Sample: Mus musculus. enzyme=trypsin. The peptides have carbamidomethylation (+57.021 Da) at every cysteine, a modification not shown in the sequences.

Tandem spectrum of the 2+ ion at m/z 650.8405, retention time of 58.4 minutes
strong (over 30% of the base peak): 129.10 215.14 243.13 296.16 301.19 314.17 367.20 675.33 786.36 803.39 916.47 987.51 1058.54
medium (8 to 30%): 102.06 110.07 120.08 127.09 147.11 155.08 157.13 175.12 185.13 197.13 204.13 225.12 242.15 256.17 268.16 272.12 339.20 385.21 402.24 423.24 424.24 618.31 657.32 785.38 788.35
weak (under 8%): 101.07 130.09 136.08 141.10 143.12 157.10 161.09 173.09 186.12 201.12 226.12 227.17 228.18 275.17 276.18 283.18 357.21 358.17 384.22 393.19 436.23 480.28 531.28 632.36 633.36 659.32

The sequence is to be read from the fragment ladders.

The neutral mass is 1299.666 Da for the 2+ precursor at m/z 650.8405.

y series, reading in from the C-terminus, initial value water plus a proton (19.018):
y1 147.11: +128.09 = K
y2 204.13: +57.02 = G
y3 301.19: +97.06 = P
y4 402.24: +101.05 = T
y5 531.28: +129.04 = E
y6 618.31: +87.03 = S
y7 675.33: +57.02 = G
y8 803.39: +128.06 = Q
y9 916.47: +113.08 = L/I
y10 987.51: +71.04 = A
y11 1058.54: +71.03 = A
Final y -> MH+: 242.13 = a gap consistent with E + L/I, or K + N

b-ion series, N-terminus onward, starting at 1.007 (a proton):
b2 243.13: +242.12 = a gap consistent with E + L/I, or K + N
b3 314.17: +71.04 = A
b4 385.21: +71.04 = A

Putting the steps together: <242.12>AALQGSETPGK. This is not a full sequence. L = Leu or Ile.

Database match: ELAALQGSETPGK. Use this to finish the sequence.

242.12: EL, 242.127 by calculation
The whole peptide comes to 1299.667 Da, against 1299.666 measured.

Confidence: confident, 99%
Annotation: 101.07 [imm. Q]; 102.06 [a1+]; 127.09 [int(PG-CO)]; 129.10 [y1-H2O+]; 130.09 [y1-NH3+]; 147.11 [y1+]; 155.08 [int(PG)]; 157.13 [int(LA-CO)]; 185.13 [int(LA)]; 186.12 [y2-H2O+]; 204.13 [y2+]; 215.14 [a2+]; 225.12 [b2-H2O+]; 242.15 [int(LQ)]; 243.13 [b2+]; 256.17 [int(LAA)]; 283.18 [y3-H2O+]; 296.16 [b3-H2O+]; 301.19 [y3+]; 314.17 [b3+]; 357.21 [a4+]; 367.20 [b4-H2O+]; 384.22 [y4-H2O+]; 385.21 [b4+]; 393.19 [y8-H2O++]; 402.24 [y4+]; 480.28 [b5-H2O+]; 531.28 [y5+]; 618.31 [y6+]; 657.32 [y7-H2O+]; 675.33 [y7+]; 785.38 [y8-H2O+]; 786.36 [y8-NH3+]; 803.39 [y8+]; 916.47 [y9+]; 987.51 [y10+]; 1058.54 [y11+]